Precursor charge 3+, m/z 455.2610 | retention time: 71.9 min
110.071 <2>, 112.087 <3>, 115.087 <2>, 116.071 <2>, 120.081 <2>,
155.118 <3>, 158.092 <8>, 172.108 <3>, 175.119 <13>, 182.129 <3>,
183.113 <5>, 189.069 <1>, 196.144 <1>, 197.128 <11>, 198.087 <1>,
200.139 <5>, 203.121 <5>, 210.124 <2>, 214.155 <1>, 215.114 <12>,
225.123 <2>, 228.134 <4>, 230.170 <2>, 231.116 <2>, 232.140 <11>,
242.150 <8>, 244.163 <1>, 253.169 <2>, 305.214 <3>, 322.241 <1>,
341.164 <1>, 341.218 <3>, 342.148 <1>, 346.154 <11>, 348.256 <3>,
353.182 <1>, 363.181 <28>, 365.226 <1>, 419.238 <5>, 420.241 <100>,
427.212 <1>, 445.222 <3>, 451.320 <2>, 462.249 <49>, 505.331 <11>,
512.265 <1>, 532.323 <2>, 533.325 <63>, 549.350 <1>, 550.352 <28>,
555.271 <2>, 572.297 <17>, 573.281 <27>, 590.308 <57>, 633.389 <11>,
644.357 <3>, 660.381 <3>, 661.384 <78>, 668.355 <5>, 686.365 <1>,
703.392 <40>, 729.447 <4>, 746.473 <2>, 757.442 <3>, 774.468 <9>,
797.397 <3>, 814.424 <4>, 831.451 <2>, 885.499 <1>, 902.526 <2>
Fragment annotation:
| m/z | ion |
|---|---|
| 112.09 | immonium R-NH3 |
| 158.09 | y1-NH3 |
| 175.12 | y1 |
| 189.07 | MG internal |
| 200.14 | QV-CO internal |
| 203.12 | VM-CO internal |
| 214.16 | IQ-CO internal |
| 215.11 | y2-NH3 |
| 228.13 | QV internal |
| 231.12 | VM internal |
| 232.14 | y2 |
| 242.15 | IQ internal |
| 305.21 | whole tag |
| 341.22 | IQV internal |
| 346.15 | y3-NH3 |
| 363.18 | y3 |
| 420.24 | b1 |
| 445.22 | y4-NH3 |
| 462.25 | y4 |
| 505.33 | a2 |
| 533.33 | b2 |
| 573.28 | y5-NH3 |
| 590.31 | y5 |
| 633.39 | a3 |
| 644.36 | b3-NH3 |
| 661.38 | b3 |
| 686.37 | y6-NH3 |
| 703.39 | y6 |
| 746.47 | a4 |
| 757.44 | b4-NH3 |
| 774.47 | b4 |
| 814.42 | y7-NH3 |
| 831.45 | y7 |
| 885.50 | b5-NH3 |
| 902.53 | b5 |
Putative peptide: (tmtpro)-DIQIQVMGR - very high
Modified residues: a TMTpro tag on the N-terminus | Calculated monoisotopic mass: 1362.7614 Da | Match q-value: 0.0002 | Source protein: Adenylyl cyclase-associated protein 2 (Cap2, P52481) | Location: 399-407 | Residues the ladder does not order: none

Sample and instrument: Sample organism: Rattus norvegicus. Sample details: material: hippocampus; time: young adult (8 weeks old at start); tmt mix: ethanol gavage and water gavage rats; fraction: 3. The proteins had been digested by trypsin. Mass spectrometer: Q Exactive HF.